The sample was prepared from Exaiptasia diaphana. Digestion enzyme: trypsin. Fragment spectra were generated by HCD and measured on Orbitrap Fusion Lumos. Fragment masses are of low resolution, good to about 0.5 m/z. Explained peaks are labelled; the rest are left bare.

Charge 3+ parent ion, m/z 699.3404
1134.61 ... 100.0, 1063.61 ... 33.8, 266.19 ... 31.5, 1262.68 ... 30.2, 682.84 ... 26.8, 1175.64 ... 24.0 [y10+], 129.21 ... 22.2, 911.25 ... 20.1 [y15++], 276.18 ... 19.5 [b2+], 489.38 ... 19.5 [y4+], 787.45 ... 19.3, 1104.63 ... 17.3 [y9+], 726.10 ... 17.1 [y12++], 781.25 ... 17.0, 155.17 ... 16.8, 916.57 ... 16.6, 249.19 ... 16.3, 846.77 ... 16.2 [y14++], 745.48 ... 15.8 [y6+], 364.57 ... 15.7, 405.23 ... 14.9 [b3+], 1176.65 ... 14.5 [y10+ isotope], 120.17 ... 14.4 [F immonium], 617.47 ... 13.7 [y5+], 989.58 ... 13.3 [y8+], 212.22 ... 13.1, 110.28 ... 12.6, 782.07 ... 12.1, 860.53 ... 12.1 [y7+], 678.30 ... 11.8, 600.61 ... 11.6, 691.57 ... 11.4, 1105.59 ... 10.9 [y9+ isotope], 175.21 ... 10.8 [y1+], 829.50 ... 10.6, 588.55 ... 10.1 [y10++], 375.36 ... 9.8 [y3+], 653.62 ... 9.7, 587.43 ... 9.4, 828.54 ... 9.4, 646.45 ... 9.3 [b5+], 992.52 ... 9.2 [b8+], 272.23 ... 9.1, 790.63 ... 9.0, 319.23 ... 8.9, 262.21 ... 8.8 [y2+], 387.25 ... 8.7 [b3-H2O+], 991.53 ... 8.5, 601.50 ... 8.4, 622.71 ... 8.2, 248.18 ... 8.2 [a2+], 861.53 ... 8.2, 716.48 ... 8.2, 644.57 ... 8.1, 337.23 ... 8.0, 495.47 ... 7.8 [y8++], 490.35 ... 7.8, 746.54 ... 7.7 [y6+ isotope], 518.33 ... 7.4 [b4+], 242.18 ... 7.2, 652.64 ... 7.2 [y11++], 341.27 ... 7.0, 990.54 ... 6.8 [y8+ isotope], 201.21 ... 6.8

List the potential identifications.
M(+15.99)KEIQFQADEDQKNLSR
Confidence in the match: confident, 99%
Runners-up: -

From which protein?
Myosin heavy chain (A0A913XA98), residues 1833 to 1849 (other genes whose proteins hold it: 1).

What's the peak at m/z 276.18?
The peak at m/z 276.18 comes from b2+, that is, the first 2 residues (MK), charge 1+.

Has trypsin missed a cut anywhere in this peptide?
Yes; the enzyme missed 2, after K2 and K13.